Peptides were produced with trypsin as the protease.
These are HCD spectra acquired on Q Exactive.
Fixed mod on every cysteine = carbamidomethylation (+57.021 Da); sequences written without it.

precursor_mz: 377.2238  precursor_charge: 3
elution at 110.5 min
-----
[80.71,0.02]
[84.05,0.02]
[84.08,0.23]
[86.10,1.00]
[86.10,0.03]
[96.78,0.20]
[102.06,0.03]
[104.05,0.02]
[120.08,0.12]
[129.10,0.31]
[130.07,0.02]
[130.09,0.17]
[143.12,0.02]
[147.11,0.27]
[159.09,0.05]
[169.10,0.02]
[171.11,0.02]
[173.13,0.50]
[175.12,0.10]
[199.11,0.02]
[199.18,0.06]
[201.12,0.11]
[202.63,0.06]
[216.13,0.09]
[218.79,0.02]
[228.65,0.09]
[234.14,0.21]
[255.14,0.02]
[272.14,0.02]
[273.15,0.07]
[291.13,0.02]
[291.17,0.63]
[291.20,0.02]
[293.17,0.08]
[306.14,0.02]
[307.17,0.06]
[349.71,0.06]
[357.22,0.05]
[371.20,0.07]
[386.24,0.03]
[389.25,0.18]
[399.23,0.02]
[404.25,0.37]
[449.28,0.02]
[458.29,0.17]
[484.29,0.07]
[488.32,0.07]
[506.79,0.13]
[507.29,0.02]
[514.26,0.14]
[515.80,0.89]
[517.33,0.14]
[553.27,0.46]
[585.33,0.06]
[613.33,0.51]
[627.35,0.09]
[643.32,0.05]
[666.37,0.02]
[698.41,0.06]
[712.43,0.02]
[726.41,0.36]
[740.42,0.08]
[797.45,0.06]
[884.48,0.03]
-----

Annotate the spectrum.
* 147.11 = y1
* 234.14 = y2
* 291.17 = y3
* 404.25 = y4
* 202.63 = y4^2
* 517.33 = y5
* 458.29 = y8^2
* 515.80 = y9^2
* 371.20 = b3
* 484.29 = b4
* 613.33 = b5
* 307.17 = b5^2
* 726.41 = b6
* 129.10 = y1-18
* 130.09 = y1-17
* 216.13 = y2-18
* 273.15 = y3-18
* 386.24 = y4-18
* 449.28 = y8-18^2
* 506.79 = y9-18^2
* 507.29 = y9-17^2
* 585.33 = a5
* 698.41 = a6
* 143.12 = int(LG-28)
* 171.11 = int(LG)
* 272.14 = int(DR)
* 399.23 = int(RLE)
* 514.26 = int(DRLE)
* 84.05 = imm. E-18
* 84.08 = imm. K-17
* 86.10 = imm. L/I
* 102.06 = imm. E

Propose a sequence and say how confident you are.
VDRLELLGSK [near certain, 99%]

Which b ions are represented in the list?
b3, b4, b5 and b6.